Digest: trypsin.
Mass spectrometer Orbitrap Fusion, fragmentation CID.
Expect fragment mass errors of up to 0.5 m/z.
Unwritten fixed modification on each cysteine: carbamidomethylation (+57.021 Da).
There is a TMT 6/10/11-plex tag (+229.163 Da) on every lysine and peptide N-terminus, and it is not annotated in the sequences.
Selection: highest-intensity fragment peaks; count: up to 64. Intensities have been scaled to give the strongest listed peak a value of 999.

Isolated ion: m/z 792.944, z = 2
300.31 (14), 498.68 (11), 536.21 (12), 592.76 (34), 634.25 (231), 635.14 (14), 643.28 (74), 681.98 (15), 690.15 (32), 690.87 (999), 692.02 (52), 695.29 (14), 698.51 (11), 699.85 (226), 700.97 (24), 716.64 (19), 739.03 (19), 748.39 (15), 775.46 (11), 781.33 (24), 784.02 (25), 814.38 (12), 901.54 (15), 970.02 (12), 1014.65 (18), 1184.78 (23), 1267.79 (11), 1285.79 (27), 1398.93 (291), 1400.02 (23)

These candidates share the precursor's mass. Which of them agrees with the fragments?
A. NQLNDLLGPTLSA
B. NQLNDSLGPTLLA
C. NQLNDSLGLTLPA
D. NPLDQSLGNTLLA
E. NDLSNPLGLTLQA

(C)

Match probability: 0.99
Annotation: {"300.31": "y3", "784.02": "p-H2O^2", "901.54": "b6", "1014.65": "b7", "1184.78": "b9", "1267.79": "b10-H2O", "1285.79": "b10", "1398.93": "b11", "1400.02": "b11+i"}